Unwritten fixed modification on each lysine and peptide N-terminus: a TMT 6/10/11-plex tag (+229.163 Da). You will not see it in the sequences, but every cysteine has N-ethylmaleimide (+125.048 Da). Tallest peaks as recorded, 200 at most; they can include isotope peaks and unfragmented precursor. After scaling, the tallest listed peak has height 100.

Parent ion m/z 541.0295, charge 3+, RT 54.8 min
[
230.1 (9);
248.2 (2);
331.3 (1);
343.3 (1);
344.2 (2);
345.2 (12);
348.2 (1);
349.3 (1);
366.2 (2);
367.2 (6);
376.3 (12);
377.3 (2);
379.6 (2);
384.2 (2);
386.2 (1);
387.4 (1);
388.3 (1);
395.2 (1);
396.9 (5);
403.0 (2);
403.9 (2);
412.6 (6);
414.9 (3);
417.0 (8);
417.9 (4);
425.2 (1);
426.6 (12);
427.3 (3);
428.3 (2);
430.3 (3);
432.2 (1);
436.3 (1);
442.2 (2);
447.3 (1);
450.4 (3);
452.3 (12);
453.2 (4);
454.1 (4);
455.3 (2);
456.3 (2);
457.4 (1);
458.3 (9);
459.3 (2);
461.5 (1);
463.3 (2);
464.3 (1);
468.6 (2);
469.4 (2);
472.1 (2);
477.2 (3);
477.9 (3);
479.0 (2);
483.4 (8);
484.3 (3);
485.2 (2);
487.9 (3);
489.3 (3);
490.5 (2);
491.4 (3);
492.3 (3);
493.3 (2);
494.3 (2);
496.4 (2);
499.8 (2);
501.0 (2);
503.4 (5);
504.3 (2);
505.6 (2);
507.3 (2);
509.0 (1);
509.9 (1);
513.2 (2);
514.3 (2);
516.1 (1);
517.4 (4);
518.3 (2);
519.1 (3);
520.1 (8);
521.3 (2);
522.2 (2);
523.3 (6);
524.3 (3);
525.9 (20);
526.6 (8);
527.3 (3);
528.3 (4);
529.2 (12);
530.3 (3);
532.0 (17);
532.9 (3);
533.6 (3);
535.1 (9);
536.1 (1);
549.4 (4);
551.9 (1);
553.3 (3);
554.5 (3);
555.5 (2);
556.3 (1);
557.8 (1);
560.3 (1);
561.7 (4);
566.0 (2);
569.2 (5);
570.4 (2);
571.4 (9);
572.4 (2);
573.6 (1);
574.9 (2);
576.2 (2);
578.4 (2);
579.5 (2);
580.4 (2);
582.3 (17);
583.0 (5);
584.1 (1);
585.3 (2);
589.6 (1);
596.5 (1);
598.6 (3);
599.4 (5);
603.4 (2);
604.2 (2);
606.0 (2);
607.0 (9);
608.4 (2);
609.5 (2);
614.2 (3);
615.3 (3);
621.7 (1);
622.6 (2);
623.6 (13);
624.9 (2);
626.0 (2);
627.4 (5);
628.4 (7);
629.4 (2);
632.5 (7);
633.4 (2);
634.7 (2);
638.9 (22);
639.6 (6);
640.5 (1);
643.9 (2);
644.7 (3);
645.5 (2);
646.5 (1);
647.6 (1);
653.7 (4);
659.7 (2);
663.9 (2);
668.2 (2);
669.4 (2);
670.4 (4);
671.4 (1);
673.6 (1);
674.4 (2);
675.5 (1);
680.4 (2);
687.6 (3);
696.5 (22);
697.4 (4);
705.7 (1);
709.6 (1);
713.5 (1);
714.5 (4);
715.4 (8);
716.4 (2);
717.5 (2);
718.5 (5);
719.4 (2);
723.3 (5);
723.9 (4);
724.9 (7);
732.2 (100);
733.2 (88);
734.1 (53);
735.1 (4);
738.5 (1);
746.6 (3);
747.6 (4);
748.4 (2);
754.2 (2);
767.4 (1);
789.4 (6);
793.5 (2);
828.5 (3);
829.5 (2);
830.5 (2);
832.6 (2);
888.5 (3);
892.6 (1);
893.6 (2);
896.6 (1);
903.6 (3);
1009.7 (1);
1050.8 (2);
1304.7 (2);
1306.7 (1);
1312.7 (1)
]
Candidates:
1. DIIFAVKK (99%)
Explained intensity: 20%
Bond coverage: 7 of 7
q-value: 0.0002
Protein: Pyruvate dehydrogenase E1 component subunit beta, mitochondrial (Pdhb, Q9D051)
Organism: Mus musculus
Observed mass: 1620.067 Da
Residues the ladder does not order: none
Peaks accounted for: 638.9 [y7++]; 525.9 [y5++]; 582.3 [y6++]; 623.6 [b7++]; 345.2 [b1+]; 452.3 [y4++]; 426.6 [y7+++]; 376.3 [y1+]; 571.4 [b3+]; 535.1 [precursor-H2O+++]; 458.3 [b2+]; 417.0 [y3++]; 789.4 [b5+]; 718.5 [b4+]; 430.3 [a2+]; 888.5 [b6+]; 553.3 [b3-H2O+]; 903.6 [y4+]; 377.3 [y1+ iso1]; 572.4 [b3+ iso1]; 832.6 [y3+]; 459.3 [b2+ iso1]; 719.4 [b4+ iso1]

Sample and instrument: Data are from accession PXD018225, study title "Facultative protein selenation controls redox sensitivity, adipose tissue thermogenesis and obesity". The sample derives from Mus musculus. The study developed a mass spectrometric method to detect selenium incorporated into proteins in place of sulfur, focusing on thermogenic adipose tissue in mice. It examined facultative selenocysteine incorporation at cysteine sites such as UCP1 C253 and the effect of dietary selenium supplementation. Digest: trypsin. Precursors were fragmented using CID; instrument: LTQ Orbitrap Velos. Fragment m/z values are accurate only to about 0.5.